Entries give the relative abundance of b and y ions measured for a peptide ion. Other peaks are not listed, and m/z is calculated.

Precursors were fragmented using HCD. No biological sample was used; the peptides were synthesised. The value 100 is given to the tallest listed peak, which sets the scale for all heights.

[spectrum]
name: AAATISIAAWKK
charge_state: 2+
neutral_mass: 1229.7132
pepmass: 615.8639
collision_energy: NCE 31
MZ	I(rel)	Ion
1088.646	17	y10
1017.609	25	y9
916.561	41	y8
803.477	100	y7
770.441	2	b9
716.445	20	y6
699.404	1	b8
628.366	1	b7
603.361	28	y5
580.345	10	y11 2+
544.827	25	y10 2+
532.324	14	y4
515.282	3	b6
509.308	18	y9 2+
461.287	13	y3
458.784	7	y8 2+
428.250	3	b5
402.242	3	y7 2+
315.166	27	b4
275.208	13	y2
214.119	22	b3
147.113	10	y1
143.081	35	b2

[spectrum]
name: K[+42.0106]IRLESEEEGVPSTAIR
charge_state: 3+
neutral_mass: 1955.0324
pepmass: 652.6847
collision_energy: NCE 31
MZ	I(rel)	Ion
1312.674	12	b11
1213.606	33	b10
1156.584	2	b9
1027.542	15	b8
929.505	2	y9
898.499	13	b7
891.468	3	b16 2+
800.462	12	y8
769.457	3	b6
743.441	3	y7
682.425	4	b5
644.373	100	y6
607.307	4	b10 2+
578.796	2	b9 2+
547.320	7	y5
514.275	8	b8 2+
449.753	2	b7 2+
322.690	27	y6 2+
175.119	2	y1

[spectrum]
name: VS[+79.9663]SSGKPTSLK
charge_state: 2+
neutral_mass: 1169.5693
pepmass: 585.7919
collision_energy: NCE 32
MZ	I(rel)	Ion
904.510	12	y9
817.478	32	y8
730.446	26	y7
673.424	7	y6
545.329	100	y5
452.759	16	y9 2+
409.243	15	y8 2+
365.727	5	y7 2+
347.229	5	y3
260.197	10	y2
147.113	44	y1

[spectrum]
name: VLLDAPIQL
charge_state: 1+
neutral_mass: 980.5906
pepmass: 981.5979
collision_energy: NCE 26
MZ	I(rel)	Ion
850.503	13	b8
769.445	5	y7
722.445	12	b7
656.361	4	y6
609.361	13	b6
541.334	16	y5
512.308	15	b5
470.297	100	y4
441.271	3	b4
373.245	1	y3
260.160	15	y2
213.160	3	b2

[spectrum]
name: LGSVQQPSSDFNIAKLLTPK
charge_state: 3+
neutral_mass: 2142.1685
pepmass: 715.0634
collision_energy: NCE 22
MZ	I(rel)	Ion
893.989	31	y16 2+
829.959	23	y15 2+
765.930	100	y14 2+
613.330	23	b6
485.272	8	b5
357.213	8	b4

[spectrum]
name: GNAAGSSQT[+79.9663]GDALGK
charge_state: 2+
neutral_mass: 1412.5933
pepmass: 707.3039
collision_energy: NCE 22
MZ	I(rel)	Ion
1267.495	5	b14
1242.536	6	y13
1210.474	19	b13
1171.499	33	y12
1100.462	100	y11
1043.441	33	y10
1026.352	10	b11
956.408	38	y9
869.376	11	y8
741.318	10	y7
678.793	7	y14 2+
673.290	8	b8
621.772	44	y13 2+
586.253	35	y12 2+
560.304	9	y6
550.735	4	y11 2+
458.199	6	b6
388.255	14	y4
371.167	9	b5
317.218	13	y3
314.146	39	b4
243.109	43	b3
204.134	46	y2
172.072	12	b2
147.113	4	y1